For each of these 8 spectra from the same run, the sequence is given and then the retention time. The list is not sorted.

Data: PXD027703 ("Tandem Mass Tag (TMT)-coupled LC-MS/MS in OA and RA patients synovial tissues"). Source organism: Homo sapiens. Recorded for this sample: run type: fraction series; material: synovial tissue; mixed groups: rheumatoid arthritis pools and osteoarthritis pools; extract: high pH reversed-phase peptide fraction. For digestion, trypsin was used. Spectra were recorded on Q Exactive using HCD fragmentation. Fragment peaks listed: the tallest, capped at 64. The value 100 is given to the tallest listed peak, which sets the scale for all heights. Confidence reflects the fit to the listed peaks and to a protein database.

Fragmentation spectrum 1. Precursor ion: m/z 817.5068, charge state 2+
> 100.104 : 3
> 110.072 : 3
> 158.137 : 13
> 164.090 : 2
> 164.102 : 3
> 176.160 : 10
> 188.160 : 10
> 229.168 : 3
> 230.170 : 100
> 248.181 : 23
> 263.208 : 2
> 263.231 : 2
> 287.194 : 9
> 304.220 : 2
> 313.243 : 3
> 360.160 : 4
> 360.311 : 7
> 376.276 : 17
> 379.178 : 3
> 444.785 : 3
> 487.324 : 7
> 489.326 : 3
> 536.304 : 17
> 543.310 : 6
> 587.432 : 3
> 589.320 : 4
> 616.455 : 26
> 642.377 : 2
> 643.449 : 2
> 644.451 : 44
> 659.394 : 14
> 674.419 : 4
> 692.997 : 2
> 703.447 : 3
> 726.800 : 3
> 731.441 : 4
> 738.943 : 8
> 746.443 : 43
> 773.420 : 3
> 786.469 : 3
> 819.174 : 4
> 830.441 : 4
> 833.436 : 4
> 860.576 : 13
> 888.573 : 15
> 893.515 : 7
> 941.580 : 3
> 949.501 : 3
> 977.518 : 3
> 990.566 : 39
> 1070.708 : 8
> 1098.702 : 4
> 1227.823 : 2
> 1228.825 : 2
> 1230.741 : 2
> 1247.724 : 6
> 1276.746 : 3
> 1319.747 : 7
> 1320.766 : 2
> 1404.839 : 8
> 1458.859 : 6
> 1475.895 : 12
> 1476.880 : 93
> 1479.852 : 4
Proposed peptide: (tmt)-GK(tmt)PFPIC(cam)K(tmt)
Confidence: 0.99
Assignments: intact tag = 230.170, b1 = 287.194, y1 = 376.276, b4++ = 444.785, y2 = 536.304, a2 = 616.455, b2 = 644.451, y7++ = 674.419, y4 = 746.443, a4 = 860.576, b4 = 888.573, y5 = 893.515, y6 = 990.566, a6 = 1070.708, b6 = 1098.702
tR = 29.0 min

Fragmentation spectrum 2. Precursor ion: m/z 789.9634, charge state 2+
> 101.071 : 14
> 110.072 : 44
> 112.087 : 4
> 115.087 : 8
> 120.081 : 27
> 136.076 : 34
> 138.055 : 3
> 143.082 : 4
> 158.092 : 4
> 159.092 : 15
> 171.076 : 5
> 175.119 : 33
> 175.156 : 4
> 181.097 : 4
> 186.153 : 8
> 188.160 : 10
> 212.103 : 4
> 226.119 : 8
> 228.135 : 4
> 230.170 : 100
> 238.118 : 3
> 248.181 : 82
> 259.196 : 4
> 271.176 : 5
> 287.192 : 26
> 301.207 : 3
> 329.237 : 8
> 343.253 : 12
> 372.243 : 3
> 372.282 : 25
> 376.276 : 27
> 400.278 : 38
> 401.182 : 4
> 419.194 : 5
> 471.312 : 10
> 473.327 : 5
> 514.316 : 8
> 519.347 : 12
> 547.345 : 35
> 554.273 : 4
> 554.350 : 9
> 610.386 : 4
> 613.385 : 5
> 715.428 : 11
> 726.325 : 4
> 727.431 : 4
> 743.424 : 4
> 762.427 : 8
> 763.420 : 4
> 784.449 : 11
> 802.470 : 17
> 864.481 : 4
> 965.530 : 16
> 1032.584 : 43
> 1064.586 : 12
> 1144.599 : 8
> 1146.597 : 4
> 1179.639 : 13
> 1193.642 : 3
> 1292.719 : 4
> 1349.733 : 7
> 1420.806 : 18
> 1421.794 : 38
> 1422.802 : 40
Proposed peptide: (tmt)-GLFPASYVQVIR
Confidence: 0.99
Assignments: Q immonium = 101.071, R-NH3 immonium = 112.087, F immonium = 120.081, Y immonium = 136.076, y1-NH3 = 158.092, y1 = 175.119, intact tag = 230.170, a1 = 259.196, y2-NH3 = 271.176, b1 = 287.192, a2 = 372.282, b2 = 400.278, int(PASY) = 419.194, a3 = 519.347, b3 = 547.345, b5 = 715.428, b6-H2O = 784.449, b6 = 802.470, y7 = 864.481, b7 = 965.530, y9 = 1032.584, b8 = 1064.586, y10 = 1179.639, y11 = 1292.719
tR = 45.3 min

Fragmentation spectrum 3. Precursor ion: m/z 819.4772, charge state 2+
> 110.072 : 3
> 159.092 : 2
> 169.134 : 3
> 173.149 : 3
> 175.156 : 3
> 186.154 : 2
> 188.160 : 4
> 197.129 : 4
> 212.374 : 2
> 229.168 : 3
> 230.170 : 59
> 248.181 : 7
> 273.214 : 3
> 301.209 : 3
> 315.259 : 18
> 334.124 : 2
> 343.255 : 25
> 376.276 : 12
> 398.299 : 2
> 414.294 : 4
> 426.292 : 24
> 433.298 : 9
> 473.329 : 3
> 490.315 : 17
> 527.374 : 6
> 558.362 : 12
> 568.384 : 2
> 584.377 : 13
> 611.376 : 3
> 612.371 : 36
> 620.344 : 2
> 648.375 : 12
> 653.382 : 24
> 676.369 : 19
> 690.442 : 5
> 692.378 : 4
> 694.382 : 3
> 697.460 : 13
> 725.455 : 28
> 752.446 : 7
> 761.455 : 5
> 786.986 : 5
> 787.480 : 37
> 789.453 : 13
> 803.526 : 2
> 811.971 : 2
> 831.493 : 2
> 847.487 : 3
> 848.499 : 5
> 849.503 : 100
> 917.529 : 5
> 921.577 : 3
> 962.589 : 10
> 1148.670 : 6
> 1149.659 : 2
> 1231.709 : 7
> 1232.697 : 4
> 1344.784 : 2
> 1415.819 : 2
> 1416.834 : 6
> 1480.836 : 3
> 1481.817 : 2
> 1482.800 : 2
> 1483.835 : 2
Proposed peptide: (tmt)-LM(ox)WIPVYGGK(tmt)
Confidence: 0.99
Assignments: W immonium = 159.092, int(PV-CO) = 169.134, int(PV) = 197.129, intact tag = 230.170, a1 = 315.259, int(M(ox)W) = 334.124, b1 = 343.255, y1 = 376.276, b2-CH4SO = 426.292, y2 = 433.298, y3 = 490.315, b3-CH4SO = 612.371, a3 = 648.375, y4 = 653.382, b3 = 676.369, b4-CH4SO = 725.455, y5 = 752.446, a4 = 761.455, p-CH4SO++ = 787.480, b4 = 789.453, y6 = 849.503, b6-CH4SO = 921.577, y7 = 962.589, y8 = 1148.670, y9-CH4SO = 1231.709
tR = 44.3 min

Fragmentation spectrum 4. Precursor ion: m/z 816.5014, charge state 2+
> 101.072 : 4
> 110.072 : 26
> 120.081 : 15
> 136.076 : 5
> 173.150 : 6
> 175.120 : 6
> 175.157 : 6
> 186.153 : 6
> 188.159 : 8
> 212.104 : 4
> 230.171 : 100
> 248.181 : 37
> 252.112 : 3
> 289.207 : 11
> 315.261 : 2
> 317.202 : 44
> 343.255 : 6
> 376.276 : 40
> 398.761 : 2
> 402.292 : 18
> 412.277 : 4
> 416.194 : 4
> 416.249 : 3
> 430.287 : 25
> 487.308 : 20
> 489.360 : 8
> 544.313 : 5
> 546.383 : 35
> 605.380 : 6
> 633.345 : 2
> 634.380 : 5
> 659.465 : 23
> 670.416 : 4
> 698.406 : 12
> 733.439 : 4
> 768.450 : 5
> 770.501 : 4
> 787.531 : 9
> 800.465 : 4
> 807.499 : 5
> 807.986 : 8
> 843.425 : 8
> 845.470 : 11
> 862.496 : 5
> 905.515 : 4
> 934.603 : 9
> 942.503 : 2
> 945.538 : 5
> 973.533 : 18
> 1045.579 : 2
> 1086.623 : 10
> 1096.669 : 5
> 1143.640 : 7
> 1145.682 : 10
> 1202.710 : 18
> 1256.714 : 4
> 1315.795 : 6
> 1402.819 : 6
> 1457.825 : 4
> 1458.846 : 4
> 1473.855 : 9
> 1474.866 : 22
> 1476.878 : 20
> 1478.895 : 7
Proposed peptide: (tmt)-SIGPNFQLGLK(tmt)
Confidence: 0.99
Assignments: Q immonium = 101.072, F immonium = 120.081, int(PN) = 212.104, intact tag = 230.171, a1 = 289.207, b1 = 317.202, y1 = 376.276, a2 = 402.292, b2-H2O = 412.277, int(GPNF) = 416.194, b2 = 430.287, b3 = 487.308, y2 = 489.360, y3 = 546.383, y4 = 659.465, b5 = 698.406, y5-NH3 = 770.501, y5 = 787.531, p-H2O++ = 807.499, p-NH3++ = 807.986, b6 = 845.470, y6 = 934.603, a7 = 945.538, b7 = 973.533, b8 = 1086.623, b9 = 1143.640, y8 = 1145.682, y9 = 1202.710, b10 = 1256.714, y10 = 1315.795
tR = 41.3 min

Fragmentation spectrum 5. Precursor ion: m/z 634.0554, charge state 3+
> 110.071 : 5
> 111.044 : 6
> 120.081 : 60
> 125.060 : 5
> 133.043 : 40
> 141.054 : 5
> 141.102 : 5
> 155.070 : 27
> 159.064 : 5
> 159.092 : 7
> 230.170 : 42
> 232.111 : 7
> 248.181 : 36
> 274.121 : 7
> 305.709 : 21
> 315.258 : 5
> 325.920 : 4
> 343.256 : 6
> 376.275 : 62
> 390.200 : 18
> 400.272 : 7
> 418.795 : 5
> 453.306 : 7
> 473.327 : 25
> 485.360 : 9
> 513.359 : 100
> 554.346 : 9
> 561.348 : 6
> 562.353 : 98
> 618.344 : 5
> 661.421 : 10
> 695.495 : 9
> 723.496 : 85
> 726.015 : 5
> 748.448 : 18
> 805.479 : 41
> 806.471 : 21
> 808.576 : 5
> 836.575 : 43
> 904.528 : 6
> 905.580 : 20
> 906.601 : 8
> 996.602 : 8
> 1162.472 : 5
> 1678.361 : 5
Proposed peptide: (tmt)-IGLPILC(cam)VGSVWK(tmt)
Confidence: 0.99
Assignments: C(cam) immonium = 133.043, W immonium = 159.092, intact tag = 230.170, int(LC(cam)) = 274.121, a1 = 315.258, b1 = 343.256, y1 = 376.275, b2 = 400.272, a3 = 485.360, b3 = 513.359, y2 = 562.353, y3 = 661.421, a5 = 695.495, b5 = 723.496, y4 = 748.448, y5 = 805.479, b6 = 836.575, y6 = 904.528, b7 = 996.602
tR = 56.0 min

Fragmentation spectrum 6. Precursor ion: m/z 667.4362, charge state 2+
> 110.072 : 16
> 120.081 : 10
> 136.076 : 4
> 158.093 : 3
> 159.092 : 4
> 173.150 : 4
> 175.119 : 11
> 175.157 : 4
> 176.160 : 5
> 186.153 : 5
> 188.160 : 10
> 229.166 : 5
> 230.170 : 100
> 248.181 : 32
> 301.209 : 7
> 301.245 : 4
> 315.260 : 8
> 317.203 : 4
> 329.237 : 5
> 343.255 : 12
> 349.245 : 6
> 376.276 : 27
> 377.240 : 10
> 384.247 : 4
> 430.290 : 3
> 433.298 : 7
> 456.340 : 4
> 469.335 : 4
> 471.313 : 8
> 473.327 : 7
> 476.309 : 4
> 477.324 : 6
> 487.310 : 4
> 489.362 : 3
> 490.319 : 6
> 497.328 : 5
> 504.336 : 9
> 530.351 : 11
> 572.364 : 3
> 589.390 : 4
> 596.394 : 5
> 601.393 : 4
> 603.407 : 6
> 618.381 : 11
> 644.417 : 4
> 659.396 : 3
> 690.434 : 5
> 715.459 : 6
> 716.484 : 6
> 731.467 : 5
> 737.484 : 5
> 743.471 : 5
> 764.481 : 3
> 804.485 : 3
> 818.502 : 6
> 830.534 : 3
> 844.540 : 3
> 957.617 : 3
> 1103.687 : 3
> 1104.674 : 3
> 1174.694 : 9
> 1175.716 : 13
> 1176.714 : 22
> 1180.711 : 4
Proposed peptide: (tmt)-FIQLVQK(tmt)
Confidence: 0.99
Assignments: F immonium = 120.081, intact tag = 230.170, a1 = 349.245, y1 = 376.276, b1 = 377.240, y2-NH3 = 487.310, b2 = 490.319, y2 = 504.336, y3 = 603.407, b3 = 618.381, y4 = 716.484, b4 = 731.467, b5 = 830.534, y5 = 844.540, y6 = 957.617
tR = 39.4 min

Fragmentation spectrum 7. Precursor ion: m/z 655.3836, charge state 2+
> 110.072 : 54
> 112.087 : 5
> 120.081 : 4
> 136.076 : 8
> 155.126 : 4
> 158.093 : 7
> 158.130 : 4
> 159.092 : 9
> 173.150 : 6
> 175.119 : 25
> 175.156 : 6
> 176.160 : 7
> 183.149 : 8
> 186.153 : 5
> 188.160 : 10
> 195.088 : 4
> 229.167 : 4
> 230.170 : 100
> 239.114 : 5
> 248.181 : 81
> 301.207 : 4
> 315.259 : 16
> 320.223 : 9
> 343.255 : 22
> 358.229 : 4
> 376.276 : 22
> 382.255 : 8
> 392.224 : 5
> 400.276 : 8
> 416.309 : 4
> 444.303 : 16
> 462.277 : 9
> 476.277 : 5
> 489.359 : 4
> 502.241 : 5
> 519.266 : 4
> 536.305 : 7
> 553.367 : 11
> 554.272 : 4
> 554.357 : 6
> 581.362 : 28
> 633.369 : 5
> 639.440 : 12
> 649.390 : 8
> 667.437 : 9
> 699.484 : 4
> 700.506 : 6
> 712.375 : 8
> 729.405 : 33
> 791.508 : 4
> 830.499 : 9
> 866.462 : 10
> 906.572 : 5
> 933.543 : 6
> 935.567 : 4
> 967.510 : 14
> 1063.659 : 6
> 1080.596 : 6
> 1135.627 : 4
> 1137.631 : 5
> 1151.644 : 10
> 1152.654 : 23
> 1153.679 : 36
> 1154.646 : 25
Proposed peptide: (tmt)-LTHPITGWR
Confidence: 0.99
Assignments: H immonium = 110.072, R-NH3 immonium = 112.087, y1-NH3 = 158.093, W immonium = 159.092, y1 = 175.119, intact tag = 230.170, a1 = 315.259, b1 = 343.255, a2 = 416.309, b2 = 444.303, y4-NH3 = 502.241, y4 = 519.266, a3 = 553.367, b3 = 581.362, y6-NH3 = 712.375, y6 = 729.405, y7 = 866.462, y8 = 967.510
tR = 28.4 min

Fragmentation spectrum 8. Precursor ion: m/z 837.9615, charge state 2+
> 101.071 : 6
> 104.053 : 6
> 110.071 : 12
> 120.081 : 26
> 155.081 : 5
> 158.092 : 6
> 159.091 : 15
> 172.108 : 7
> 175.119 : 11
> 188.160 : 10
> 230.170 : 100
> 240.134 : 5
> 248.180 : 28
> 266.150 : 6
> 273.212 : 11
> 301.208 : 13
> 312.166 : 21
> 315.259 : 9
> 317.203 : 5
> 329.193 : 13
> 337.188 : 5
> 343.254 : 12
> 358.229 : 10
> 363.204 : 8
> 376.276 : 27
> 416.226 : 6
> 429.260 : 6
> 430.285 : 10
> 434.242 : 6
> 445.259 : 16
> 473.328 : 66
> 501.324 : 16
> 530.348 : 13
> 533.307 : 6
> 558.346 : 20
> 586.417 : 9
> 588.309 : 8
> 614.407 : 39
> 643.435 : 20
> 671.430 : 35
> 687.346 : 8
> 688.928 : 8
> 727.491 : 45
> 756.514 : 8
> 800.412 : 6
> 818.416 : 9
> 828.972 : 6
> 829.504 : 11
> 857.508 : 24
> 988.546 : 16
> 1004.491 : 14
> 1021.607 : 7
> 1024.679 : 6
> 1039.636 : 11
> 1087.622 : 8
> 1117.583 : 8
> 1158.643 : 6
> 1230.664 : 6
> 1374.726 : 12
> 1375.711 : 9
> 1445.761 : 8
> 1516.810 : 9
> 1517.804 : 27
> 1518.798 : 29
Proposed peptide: (tmt)-AGSLLWMVATSPGR
Confidence: 0.99
Assignments: M immonium = 104.053, y1-NH3 = 158.092, W immonium = 159.091, y1 = 175.119, intact tag = 230.170, a1 = 273.212, b1 = 301.208, y3-NH3 = 312.166, y3 = 329.193, b2 = 358.229, y4 = 416.226, b3 = 445.259, a4 = 530.348, b4 = 558.346, y6 = 588.309, a5 = 643.435, b5 = 671.430, y8-H2O = 800.412, y8 = 818.416, b6 = 857.508, b7 = 988.546, y9 = 1004.491, b8 = 1087.622, y10 = 1117.583, b9 = 1158.643, y11 = 1230.664, y13 = 1374.726
tR = 51.9 min